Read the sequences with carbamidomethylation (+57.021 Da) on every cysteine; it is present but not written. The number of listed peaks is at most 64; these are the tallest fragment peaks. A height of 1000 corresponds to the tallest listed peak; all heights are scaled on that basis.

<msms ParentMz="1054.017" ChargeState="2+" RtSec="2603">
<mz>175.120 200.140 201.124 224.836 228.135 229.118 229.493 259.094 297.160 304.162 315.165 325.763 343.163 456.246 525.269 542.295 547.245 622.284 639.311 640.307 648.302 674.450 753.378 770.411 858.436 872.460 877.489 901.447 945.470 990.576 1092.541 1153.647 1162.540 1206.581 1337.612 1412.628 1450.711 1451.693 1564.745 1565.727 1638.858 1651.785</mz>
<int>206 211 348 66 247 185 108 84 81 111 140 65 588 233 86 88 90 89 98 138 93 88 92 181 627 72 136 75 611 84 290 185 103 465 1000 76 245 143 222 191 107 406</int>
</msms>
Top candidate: DINLSNIMNFSPLTNEER
Est. probability: 0.99
PTMs: none | Formula: C89H143N25O32S | Matched intensity: 80% | Measured neutral mass: 2106.019 Da | Order not fixed by the main ion series: D1-I2, P12-L13, N15-E16
Explained peaks:
175.120	y_1
200.140	internal IN-CO
201.124	a_2
228.135	internal IN
229.118	b_2
259.094	internal EE
304.162	y_2
315.165	a_3
343.163	b_3
456.246	b_4
525.269	b_5-H2O
547.245	y_4
639.311	b_6-H2O
648.302	y_5
753.378	b_7-NH3
770.411	b_7
858.436	y_7
901.447	b_8
945.470	y_8
1092.541	y_9
1162.540	b_10
1206.581	y_10
1337.612	y_11
1450.711	y_12
1564.745	y_13
1651.785	y_14

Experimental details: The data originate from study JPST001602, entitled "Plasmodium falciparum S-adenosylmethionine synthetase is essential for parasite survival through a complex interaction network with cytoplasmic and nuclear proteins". Sample conditions: organism: Plasmodium falciparum; strain: NF54; extract: streptavidin pull-down of biotinylated proteins; method: nanoLC-MS/MS Orbitrap Exploris 480 DDA positive mode. The proteins had been digested by trypsin. Fragmentation was carried out by HCD.